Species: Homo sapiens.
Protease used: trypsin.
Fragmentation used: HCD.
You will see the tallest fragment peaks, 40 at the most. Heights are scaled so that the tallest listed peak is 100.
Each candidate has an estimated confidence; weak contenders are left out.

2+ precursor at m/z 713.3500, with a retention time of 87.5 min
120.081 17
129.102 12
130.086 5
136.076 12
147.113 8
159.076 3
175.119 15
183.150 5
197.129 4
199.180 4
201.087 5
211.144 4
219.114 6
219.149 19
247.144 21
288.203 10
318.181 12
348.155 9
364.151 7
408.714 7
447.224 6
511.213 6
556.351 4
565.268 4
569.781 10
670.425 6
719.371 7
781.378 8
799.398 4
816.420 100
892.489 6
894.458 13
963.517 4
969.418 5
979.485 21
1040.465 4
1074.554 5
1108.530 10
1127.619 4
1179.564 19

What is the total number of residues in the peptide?
Residue count: 13.

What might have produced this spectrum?
VFAEYPGSSAQ[+0.9840]LR
How sure: 0.99

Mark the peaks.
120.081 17 imm. F
129.102 12 none
130.086 5 none
136.076 12 imm. Y
147.113 8 none
159.076 3 int(SA)
175.119 15 y1
183.150 5 none
197.129 4 none
199.180 4 none
201.087 5 int(AE)
211.144 4 none
219.114 6 int(FA)
219.149 19 a2
247.144 21 b2
288.203 10 y2
318.181 12 b3
348.155 9 int(FAE)
364.151 7 int(AEY)
408.714 7 y8(2+)
447.224 6 b4
511.213 6 none
556.351 4 none
565.268 4 none
569.781 10 none
670.425 6 none
719.371 7 y7
781.378 8 none
799.398 4 y8-NH3
816.420 100 y8
892.489 6 none
894.458 13 none
963.517 4 none
969.418 5 none
979.485 21 y9
1040.465 4 none
1074.554 5 none
1108.530 10 y10
1127.619 4 none
1179.564 19 y11